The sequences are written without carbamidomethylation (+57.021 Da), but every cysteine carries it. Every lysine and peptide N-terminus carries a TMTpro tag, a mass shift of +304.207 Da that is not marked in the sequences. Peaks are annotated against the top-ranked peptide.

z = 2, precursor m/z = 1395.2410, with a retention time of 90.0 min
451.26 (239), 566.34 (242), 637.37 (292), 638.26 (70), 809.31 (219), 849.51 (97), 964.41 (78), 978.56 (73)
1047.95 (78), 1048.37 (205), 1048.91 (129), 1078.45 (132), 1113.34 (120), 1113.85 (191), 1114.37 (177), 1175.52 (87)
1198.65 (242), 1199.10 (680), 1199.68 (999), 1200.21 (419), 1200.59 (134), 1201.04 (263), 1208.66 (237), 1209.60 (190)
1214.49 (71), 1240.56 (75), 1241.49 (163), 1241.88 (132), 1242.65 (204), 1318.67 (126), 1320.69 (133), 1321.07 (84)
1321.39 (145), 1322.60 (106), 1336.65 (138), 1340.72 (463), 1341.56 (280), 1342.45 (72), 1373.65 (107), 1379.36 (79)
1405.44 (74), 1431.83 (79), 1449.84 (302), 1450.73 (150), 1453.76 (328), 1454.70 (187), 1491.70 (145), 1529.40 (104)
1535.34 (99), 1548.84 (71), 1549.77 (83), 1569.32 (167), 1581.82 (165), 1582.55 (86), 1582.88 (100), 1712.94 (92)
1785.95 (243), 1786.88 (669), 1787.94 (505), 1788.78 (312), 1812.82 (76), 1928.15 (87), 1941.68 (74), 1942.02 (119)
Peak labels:
1340.72: b10
1453.76: b11
1449.84: y10
637.37: y3
1341.56: b10 isotope
566.34: y2
451.26: y1
1208.66: y8
1209.60: y8 isotope
1454.70: b11 isotope
1581.82: b12
1241.49: b9
1450.73: y10 isotope
1336.65: y9
1078.45: b8
1318.67: y9-18
849.51: y5
1549.77: y11 isotope
1431.83: y10-18
964.41: b7
978.56: y6
1548.84: y11
638.26: y3 isotope
Best candidate: TQGGSQTNYVLQTEELVAN(deam)K
Assignment confidence: very strong
Modifications: deamidation on N19; Elemental formula: C108[13C]14H199N27[15N]4O42; Calculated mass: 2788.4740 Da; Backbone bonds with an ion: 11 of 19; Precursor neutral mass: 2788.467 Da; Order taken from the database: T1-T7, T13-E14, L16-V17

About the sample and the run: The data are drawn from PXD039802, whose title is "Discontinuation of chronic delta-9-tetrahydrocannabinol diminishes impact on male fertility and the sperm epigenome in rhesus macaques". Origin (species): Macaca mulatta. Sample conditions: run type: fraction series; material: seminal fluid; mixed conditions: pre-THC, moderate THC, heavy THC and post-discontinuation samples plus pooled reference. Peptides were generated by digestion with trypsin. Acquired on Orbitrap Fusion. Fragment tolerance: 0.5 m/z.